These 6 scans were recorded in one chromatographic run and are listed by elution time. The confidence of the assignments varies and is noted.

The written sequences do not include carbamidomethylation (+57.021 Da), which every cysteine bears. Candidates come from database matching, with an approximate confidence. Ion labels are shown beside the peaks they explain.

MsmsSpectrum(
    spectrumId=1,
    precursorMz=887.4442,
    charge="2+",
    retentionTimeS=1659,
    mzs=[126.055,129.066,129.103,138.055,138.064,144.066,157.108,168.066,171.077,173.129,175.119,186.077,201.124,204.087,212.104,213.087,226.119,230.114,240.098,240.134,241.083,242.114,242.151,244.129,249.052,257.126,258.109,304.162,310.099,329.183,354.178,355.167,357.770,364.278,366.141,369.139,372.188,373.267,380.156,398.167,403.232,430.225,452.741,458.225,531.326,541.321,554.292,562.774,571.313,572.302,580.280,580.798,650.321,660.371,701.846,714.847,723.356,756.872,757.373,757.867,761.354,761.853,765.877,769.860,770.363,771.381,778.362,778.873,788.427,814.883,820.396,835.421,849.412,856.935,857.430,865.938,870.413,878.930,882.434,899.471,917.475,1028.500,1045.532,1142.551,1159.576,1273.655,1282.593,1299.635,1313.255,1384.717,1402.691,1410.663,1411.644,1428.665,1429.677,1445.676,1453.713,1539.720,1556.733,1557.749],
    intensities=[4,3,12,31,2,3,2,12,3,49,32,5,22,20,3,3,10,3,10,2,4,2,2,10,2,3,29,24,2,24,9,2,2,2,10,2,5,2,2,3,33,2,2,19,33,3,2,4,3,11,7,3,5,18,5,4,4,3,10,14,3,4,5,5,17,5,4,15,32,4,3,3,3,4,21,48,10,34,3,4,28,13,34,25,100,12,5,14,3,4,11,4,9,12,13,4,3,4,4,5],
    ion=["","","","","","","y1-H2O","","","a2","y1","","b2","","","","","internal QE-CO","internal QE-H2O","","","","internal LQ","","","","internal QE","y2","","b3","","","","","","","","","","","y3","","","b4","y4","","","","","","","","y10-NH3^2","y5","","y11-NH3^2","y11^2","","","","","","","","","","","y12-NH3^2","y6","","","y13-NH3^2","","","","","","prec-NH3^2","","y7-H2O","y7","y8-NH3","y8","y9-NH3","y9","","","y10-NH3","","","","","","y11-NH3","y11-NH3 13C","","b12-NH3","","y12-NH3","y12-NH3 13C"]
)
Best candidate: SLQER[+0.9840]NQEQEKVER
Certainty: confident
Formula: C71H120N24O29 | Precursor neutral mass: 1772.874 Da | Order not shown by the fragments: S1-L2

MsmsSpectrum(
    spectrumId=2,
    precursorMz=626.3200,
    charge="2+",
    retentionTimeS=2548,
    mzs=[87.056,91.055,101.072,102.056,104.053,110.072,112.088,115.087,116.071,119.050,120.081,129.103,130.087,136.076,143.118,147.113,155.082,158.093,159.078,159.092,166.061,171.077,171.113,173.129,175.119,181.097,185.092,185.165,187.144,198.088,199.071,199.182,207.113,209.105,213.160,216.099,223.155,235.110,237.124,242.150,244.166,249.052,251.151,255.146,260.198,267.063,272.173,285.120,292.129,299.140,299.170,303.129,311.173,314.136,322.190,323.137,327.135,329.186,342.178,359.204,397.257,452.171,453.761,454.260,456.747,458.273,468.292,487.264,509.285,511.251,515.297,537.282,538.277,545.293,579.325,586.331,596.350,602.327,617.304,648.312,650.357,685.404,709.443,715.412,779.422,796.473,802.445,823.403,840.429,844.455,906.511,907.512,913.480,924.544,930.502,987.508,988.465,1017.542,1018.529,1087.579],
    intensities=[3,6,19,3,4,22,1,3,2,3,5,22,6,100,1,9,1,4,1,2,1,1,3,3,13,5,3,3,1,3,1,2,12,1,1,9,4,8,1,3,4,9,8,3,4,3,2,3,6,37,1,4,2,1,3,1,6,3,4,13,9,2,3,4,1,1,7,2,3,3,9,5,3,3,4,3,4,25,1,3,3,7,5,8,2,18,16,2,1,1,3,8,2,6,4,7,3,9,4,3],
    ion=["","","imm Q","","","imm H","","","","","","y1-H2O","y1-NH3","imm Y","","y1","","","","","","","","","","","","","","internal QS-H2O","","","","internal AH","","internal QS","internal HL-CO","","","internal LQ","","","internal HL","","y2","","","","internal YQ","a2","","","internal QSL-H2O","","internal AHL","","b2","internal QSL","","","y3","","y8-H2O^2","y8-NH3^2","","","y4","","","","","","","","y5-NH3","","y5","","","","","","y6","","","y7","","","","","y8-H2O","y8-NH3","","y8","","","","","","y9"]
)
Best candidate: YYQSLQAHLK with an M+1 precursor
Certainty: probable
Formula: C58H87N15O16 | Precursor neutral mass: 1250.625 Da (M+1 peak) | Order not shown by the fragments: none
Further peaks fit a co-eluting peptide: YASQSISGVPSR (2+), giving y1 175.12, b2 235.11, y3 359.20, y4 458.27, y5 515.30, y6 602.33, y7 715.41, y8 802.45, y9 930.50

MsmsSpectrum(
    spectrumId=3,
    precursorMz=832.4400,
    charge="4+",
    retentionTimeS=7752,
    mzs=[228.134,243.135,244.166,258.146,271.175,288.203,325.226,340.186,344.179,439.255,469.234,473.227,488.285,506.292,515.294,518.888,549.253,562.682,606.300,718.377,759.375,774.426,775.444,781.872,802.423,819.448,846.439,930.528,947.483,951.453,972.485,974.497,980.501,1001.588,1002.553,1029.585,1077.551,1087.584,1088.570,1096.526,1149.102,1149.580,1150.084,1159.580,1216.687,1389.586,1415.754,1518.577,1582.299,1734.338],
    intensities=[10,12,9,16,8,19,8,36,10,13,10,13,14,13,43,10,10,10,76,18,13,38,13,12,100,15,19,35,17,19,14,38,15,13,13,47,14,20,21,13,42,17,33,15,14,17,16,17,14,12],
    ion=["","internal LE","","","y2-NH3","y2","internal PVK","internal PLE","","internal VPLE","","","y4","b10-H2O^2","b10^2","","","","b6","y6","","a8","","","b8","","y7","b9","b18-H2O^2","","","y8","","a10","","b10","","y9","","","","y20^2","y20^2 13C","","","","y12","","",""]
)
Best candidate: RAASGYPVKVPLEVQ[+0.9840]EADEAKLQQTEAELR
Certainty: possible
Lower-ranked matches: RAASGYPVKVPLEVQEADEAKLQQTEAELR with an M+1 precursor (possible)
Either deamidation, or the instrument picked a heavier isotope.
Precursor neutral mass: 3325.731 Da

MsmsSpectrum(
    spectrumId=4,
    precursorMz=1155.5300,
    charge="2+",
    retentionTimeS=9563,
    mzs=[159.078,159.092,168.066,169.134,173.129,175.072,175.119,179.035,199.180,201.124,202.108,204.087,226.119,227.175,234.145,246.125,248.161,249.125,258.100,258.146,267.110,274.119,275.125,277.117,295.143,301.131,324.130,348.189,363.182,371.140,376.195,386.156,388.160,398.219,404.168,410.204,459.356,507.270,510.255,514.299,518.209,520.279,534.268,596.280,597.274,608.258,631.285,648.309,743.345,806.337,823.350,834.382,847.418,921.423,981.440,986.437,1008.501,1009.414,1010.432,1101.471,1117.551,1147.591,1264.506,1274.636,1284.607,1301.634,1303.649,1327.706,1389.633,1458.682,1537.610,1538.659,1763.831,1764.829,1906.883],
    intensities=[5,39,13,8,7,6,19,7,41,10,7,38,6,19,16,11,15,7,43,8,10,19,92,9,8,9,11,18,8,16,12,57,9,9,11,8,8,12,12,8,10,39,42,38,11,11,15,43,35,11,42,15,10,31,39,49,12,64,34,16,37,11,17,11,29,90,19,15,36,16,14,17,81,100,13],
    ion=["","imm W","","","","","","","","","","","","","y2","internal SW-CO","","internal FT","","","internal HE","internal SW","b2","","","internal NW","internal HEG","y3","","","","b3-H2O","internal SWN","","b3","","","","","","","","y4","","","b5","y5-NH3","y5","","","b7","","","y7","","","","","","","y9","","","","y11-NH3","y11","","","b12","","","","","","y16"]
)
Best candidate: HHEGFTNWPSPVSWNWNSK
Certainty: confident
Formula: C107H140N30O29 | Precursor neutral mass: 2309.045 Da | Order not shown by the fragments: G4-F5, T6-N7, P9-S10, P11-V12, S13-W14, S18-K19

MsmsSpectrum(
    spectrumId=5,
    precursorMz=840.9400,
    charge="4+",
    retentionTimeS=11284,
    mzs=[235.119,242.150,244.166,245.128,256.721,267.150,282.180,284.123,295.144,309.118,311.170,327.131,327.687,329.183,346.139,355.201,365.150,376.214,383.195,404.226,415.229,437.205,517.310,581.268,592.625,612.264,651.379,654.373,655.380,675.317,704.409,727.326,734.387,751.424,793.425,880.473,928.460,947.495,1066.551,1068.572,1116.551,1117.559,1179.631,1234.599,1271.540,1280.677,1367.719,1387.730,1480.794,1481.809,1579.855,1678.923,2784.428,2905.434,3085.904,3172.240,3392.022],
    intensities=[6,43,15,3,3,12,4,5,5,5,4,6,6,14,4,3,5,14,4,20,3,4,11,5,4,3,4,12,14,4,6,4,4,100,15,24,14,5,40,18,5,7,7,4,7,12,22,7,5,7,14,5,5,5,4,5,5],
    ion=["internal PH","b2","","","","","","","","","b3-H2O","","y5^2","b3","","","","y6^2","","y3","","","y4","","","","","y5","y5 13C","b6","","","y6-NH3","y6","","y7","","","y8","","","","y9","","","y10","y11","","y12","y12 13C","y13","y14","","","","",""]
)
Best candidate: LQSQMSGQQLVEQSHVVLSTLWEPHITQR with an M+1 precursor
Certainty: probable
Formula: C146H235N43O46S | Precursor neutral mass: 3359.731 Da (M+1 peak) | Order not shown by the fragments: L1-Q2, Q4-S6, G7-H15, T27-R29

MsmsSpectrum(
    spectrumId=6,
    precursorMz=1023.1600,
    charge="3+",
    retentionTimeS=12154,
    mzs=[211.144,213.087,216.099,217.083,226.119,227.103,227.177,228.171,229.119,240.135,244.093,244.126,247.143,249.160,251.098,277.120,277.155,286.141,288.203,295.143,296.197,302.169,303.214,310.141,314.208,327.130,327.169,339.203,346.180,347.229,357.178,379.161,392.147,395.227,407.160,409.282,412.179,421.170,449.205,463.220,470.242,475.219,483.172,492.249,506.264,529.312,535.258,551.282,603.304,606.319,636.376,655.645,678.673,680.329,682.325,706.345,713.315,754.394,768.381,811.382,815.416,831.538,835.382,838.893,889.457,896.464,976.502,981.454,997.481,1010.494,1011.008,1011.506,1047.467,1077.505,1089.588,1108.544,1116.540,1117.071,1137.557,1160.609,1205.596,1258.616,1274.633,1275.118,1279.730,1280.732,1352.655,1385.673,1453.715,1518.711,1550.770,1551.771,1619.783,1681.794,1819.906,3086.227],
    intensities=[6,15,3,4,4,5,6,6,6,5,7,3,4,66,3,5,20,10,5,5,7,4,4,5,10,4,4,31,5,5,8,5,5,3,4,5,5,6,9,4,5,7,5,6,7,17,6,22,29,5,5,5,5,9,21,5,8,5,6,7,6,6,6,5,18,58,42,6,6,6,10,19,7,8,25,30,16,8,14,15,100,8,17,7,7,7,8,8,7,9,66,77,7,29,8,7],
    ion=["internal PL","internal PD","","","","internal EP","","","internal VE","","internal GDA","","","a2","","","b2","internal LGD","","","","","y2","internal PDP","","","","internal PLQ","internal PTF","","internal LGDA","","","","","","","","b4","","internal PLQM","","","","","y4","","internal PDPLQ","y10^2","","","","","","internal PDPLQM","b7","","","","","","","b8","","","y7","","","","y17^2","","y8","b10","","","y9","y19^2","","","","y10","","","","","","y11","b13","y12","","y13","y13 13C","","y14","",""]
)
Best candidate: YLGDASVEPDPLQMPTFPPDYGFPERK with an M+1 precursor
Certainty: probable
Formula: C141H204N32O43S | Precursor neutral mass: 3066.458 Da (M+1 peak) | Order not shown by the fragments: Y1-L2, G3-D4, A5-V7, P9-D10, P11-Q13, Y21-F23, P24-E25, R26-K27

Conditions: The sample was sourced from Homo sapiens. Sample details: material: colon mucosa biopsy (sigmoid); clinical group: healthy control; method: nanoLC C18, Q Exactive Plus, positive DDA, label-free. enzyme=trypsin. Fragmentation by HCD.